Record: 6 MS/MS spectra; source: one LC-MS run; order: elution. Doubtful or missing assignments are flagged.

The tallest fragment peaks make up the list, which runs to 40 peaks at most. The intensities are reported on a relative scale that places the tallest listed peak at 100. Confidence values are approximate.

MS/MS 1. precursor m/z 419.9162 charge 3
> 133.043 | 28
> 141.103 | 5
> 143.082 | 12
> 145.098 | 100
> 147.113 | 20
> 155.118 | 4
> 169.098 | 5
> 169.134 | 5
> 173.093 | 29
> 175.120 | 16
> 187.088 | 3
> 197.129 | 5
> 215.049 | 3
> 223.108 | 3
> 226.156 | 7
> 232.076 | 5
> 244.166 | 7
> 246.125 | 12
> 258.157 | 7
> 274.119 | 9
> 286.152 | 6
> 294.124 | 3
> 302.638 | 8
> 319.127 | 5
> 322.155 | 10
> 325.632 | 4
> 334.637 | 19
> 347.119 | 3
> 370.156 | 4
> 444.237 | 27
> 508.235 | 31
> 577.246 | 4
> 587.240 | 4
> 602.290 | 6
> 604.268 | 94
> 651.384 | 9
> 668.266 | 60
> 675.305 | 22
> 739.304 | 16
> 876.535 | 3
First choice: AAAPAPKPAAPAPK (0.65)
Labelled peaks: b2 (143.082) | y1 (147.113) | y2-H2O (226.156) | y2 (244.166) | y7 (651.384) | y9 (876.535)

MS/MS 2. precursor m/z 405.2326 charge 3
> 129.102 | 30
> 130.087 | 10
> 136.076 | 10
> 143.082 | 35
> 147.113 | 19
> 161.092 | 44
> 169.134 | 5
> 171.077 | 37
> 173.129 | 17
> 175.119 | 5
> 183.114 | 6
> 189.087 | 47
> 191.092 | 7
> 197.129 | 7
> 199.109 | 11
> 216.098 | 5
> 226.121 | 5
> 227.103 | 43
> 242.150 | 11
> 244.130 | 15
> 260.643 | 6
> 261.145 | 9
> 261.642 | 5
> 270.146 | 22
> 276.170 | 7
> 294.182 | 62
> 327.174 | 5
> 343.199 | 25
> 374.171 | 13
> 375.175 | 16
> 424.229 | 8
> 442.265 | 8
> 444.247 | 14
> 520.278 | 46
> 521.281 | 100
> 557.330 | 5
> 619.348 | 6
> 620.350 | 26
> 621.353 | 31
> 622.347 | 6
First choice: KSEVITNVVN(-17.03)K (0.75)
Labelled peaks: y1-H2O (129.102) | y1-NH3 (130.087) | y1 (147.113) | b2-NH3 (199.109) | y2-H2O (226.121) | y2-NH3 (227.103) | y2 (244.130) | y5-NH3²⁺ (270.146) | y3 (343.199) | y4 (442.265) | b4 (444.247) | b5 (557.330)

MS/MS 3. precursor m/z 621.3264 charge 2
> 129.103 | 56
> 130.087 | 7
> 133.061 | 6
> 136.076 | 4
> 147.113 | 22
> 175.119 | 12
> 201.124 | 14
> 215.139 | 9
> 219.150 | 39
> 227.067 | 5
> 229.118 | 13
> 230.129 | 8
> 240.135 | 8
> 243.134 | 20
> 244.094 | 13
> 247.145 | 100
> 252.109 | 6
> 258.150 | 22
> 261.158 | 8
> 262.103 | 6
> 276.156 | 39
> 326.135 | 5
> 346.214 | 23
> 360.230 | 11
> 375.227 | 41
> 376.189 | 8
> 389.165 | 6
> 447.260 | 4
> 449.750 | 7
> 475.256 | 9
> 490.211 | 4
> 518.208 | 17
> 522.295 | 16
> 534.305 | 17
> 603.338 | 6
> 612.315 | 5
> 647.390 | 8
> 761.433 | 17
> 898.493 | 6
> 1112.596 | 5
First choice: DLNHNLPYVR isolated at M+1 (0.99)
Labelled peaks: Imm-Y (136.076) | y1 (175.119) | a2 (201.124) | b2 (229.118) | b3-NH3 (326.135) | y7²⁺ (449.750) | y4 (534.305) | p-NH3²⁺ (612.315) | y5 (647.390) | y6 (761.433) | y7 (898.493)

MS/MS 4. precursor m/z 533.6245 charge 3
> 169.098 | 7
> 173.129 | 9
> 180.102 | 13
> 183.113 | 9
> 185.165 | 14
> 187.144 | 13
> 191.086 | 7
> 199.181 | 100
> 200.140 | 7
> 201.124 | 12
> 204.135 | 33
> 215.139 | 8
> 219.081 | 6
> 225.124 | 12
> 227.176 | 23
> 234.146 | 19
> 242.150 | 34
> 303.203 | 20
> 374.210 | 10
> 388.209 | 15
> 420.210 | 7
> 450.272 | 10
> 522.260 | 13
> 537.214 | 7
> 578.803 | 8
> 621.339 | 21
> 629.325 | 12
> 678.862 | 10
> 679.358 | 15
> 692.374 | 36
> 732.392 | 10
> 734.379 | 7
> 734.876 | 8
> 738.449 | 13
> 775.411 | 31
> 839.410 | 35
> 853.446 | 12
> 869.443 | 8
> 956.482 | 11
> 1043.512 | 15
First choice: LQVTLSSHDVNGLSK isolated at M+1 (0.99)
Labelled peaks: b2-NH3 (225.124) | y2 (234.146) | b2 (242.150) | y10²⁺ (522.260) | y11²⁺ (578.803) | y12²⁺ (629.325) | y13²⁺ (678.862) | y13²⁺+i (679.358) | y7 (732.392) | y14-NH3²⁺ (734.379) | y14-NH3²⁺+i (734.876) | y8 (869.443) | y9 (956.482) | y10 (1043.512)

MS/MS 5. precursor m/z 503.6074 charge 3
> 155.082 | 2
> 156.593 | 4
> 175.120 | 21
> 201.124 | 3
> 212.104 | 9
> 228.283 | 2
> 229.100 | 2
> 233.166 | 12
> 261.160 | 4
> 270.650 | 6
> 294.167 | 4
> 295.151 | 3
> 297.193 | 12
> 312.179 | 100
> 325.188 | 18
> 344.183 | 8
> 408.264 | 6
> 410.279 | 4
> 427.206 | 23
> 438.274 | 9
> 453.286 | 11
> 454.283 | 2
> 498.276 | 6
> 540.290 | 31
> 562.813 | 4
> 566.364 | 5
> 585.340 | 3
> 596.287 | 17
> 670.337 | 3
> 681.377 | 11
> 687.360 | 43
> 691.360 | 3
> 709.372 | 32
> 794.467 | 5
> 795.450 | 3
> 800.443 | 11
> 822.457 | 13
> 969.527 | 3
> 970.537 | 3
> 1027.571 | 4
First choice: C(+39.99)LKPGGLLFIDHR (0.70)
Labelled peaks: int. PG (155.082) | y2²⁺ (156.593) | y1 (175.120) | int. PGG (212.104) | a2 (229.100) | int. LF-CO (233.166) | int. LF (261.160) | y4²⁺ (270.650) | y2-H2O (294.167) | y2-NH3 (295.151) | y2 (312.179) | int. PGGL (325.188) | y5²⁺ (344.183) | y3 (427.206) | int. PGGLL (438.274) | y4 (540.290) | y10²⁺ (562.813) | int. PGGLLF (585.340) | b6 (596.287) | y5-NH3 (670.337) | a7 (681.377) | y5 (687.360) | b7-H2O (691.360) | b7 (709.372) | a8 (794.467) | y6 (800.443) | b8 (822.457) | b9 (969.527) | b9+i (970.537) | y9 (1027.571)

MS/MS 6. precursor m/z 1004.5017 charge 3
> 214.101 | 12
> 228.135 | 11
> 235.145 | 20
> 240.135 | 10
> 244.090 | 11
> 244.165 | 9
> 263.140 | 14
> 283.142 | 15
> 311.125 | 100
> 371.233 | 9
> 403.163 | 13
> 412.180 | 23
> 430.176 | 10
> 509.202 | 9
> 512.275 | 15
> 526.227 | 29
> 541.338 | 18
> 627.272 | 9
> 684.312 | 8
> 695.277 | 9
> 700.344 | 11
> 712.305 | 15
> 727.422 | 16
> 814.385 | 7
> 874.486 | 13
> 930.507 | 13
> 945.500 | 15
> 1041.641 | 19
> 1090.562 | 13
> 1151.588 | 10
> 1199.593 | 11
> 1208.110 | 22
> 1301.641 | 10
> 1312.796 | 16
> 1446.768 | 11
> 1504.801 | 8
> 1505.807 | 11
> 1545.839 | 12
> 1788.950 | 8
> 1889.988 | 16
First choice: KEIGLWFTDKEVVGWTPANENWVYE isolated at M+1 (0.80); alternatively KEIGLWFTDKEVVGWTPAN(+0.98)ENWVYE (0.10)
The 1 Da shift has two readings: isotope or deamidation.
Labelled peaks, taking the likeliest candidate: int. VY-CO (235.145) | b2-H2O (240.135) | int. VY (263.140) | int. PAN (283.142) | y2 (311.125) | b3 (371.233) | int. ENW (430.176) | int. PANEN (526.227) | b5 (541.338) | int. PANENW (712.305) | b6 (727.422) | b7 (874.486) | b16²⁺ (945.500) | b9 (1090.562) | b21-NH3²⁺ (1199.593) | b21²⁺ (1208.110) | b12 (1446.768) | b13 (1545.839) | b15 (1788.950) | b16 (1889.988)

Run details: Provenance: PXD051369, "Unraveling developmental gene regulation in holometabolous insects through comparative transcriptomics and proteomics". Species: Bombyx mori. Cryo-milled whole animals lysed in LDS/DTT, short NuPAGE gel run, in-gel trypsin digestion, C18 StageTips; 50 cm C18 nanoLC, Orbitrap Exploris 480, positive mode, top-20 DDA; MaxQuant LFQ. The sample: material: whole animal; time: pupa, day 3 post-pupation; stage: pupa. Enzymatic digestion was performed using trypsin. The measurements used Orbitrap Exploris 480 as the mass spectrometer and HCD for fragmentation.